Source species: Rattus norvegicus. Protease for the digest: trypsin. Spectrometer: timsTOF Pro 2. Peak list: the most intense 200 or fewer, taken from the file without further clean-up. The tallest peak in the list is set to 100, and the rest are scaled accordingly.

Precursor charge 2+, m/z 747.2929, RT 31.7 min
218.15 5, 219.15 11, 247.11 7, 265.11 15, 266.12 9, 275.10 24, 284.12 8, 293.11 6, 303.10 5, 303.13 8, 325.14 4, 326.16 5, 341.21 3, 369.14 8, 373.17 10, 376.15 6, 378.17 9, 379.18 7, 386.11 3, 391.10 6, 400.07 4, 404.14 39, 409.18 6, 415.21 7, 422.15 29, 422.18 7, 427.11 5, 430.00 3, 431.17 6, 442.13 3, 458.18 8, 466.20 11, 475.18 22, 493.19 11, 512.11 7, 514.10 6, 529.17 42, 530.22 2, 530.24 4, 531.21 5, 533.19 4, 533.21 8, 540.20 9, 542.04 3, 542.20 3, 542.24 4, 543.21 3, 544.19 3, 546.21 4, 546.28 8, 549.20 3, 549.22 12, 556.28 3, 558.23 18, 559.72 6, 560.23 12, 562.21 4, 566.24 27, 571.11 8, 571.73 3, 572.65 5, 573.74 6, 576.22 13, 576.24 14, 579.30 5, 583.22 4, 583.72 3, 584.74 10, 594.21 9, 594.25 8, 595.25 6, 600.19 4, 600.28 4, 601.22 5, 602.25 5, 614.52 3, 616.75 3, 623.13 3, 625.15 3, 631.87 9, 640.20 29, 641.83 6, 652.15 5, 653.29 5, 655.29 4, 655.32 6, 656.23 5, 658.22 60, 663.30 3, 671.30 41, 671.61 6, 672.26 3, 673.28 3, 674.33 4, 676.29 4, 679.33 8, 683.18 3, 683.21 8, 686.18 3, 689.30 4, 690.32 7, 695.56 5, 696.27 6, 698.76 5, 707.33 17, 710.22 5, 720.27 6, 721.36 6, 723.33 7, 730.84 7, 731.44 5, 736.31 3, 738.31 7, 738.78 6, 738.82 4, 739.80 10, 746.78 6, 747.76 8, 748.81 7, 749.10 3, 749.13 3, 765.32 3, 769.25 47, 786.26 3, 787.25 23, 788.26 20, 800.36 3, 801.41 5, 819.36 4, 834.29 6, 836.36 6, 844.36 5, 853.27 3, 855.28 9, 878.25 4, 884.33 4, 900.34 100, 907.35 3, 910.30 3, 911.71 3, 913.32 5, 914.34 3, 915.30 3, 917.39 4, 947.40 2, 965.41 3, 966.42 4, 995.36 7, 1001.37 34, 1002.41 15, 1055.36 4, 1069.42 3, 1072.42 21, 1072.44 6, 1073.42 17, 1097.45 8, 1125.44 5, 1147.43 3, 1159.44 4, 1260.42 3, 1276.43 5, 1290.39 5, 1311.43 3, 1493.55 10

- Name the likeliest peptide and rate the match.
  EYEATLEEC[Carbamidomethyl]C[Trioxidation]AK
Est. probability: 90%

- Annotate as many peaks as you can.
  {"218.15": "y2", "275.10": "b2-H2O", "293.11": "b2", "369.14": "y3", "404.14": "b3-H2O", "422.15": "b3", "475.18": "b4-H2O", "493.19": "b4", "512.11": "internal EC[Carbamidomethyl]C[Trioxidation]A", "529.17": "y4", "566.24": "a5", "576.24": "b5-H2O", "594.25": "b5", "595.25": "b5 iso1", "640.20": "y5-H2O", "658.22": "y5", "679.33": "a6", "707.33": "b6", "738.78": "parent-NH3^2", "769.25": "y6-H2O", "787.25": "y6", "788.26": "y6 iso1", "836.36": "b7", "900.34": "y7", "947.40": "b8-H2O", "965.41": "b8", "1001.37": "y8", "1072.44": "y9", "1125.44": "b9", "1276.43": "b10"}

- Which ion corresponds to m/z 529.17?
  The peak at m/z 529.17 is assigned to y4, which represents the last 4 residues (CCAK), charge 1+.

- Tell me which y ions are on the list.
  y2, y3, y4, y5, y6, y7, y8 and y9.

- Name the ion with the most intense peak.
  m/z: 900.34 | Ion: y7 | Description: the last 7 residues (LEECCAK), charge 1+

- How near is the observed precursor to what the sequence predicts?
  Since the calculated m/z is 747.2922, the error works out to +1.0 ppm.